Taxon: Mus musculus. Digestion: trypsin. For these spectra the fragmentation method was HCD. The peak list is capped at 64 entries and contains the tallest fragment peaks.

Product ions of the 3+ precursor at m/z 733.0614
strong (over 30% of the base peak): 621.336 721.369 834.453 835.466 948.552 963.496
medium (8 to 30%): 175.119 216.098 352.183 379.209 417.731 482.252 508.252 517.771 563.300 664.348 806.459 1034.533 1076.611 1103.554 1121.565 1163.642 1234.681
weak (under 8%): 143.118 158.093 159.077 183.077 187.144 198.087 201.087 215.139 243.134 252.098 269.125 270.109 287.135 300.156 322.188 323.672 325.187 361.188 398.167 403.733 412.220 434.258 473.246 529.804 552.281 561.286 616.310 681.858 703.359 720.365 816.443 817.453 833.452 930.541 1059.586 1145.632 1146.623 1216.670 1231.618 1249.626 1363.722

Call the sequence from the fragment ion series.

The precursor has m/z 733.0614 and charge 3+, which gives a neutral mass of 2196.162 Da.

y-ion ladder, read starting at the C-terminus, from H2O plus a proton (19.018):
y1 175.119: +156.101 = R
y2 322.188: +147.069 = F
y3 379.209: +57.021 = G
y4 508.252: +129.043 = E
y5 621.336: +113.084 = L/I
y7 835.466: +214.130 = perhaps L/I + T (order unknown)
y8 948.552: +113.086 = L/I
y9 1076.611: +128.059 = Q
y10 1163.642: +87.031 = S
y11 1234.681: +71.039 = A
y12 1363.722: +129.041 = E
Last y ion to whole peptide (MH+): 833.45 = a stretch of undetermined residues

b series | from N-terminus | start H+ (1.007):
b1 434.258: +433.251 = E with the terminal +304.21
b2 563.300: +129.042 = E
b3 664.348: +101.048 = T
b4 721.369: +57.021 = G
b5 834.453: +113.084 = L/I
b6 963.496: +129.043 = E
b7 1034.533: +71.037 = A
b8 1121.565: +87.032 = S
b9 1249.626: +128.061 = Q

Combined: (+304.21)-EETGLEASQL<gap 214.130>LEGFR. These steps give only the mass of each gap. Leu and Ile weigh the same, so both are written L.

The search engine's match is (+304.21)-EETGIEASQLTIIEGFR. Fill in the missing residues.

214.130 Da is TI, whose residues add up to 214.132.
The whole peptide comes to 2196.160 Da, against 2196.162 measured.

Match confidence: near certain
Assignments: 158.093 y_1-NH3, 159.077 int TG, 175.119 y_1, 183.077 int EA-H2O, 187.144 int LT-CO, 198.087 int SQ-H2O, 201.087 int EA, 215.139 int LT, 216.098 int SQ, 243.134 int IE, 269.125 int ASQ-H2O, 287.135 int ASQ, 300.156 int GIE, 322.188 y_2, 379.209 y_3, 434.258 b_1, 508.252 y_4, 529.804 y_9-H2O++, 563.300 b_2, 621.336 y_5, 664.348 b_3, 703.359 b_4-H2O, 721.369 b_4, 806.459 a_5, 816.443 b_5-H2O, 817.453 y_7-H2O, 834.453 b_5, 835.466 y_7, 930.541 y_8-H2O, 948.552 y_8, 963.496 b_6, 1034.533 b_7, 1059.586 y_9-NH3, 1076.611 y_9, 1103.554 b_8-H2O, 1121.565 b_8, 1145.632 y_10-H2O, 1146.623 y_10-NH3, 1163.642 y_10, 1216.670 y_11-H2O, 1231.618 b_9-H2O, 1234.681 y_11, 1249.626 b_9, 1363.722 y_12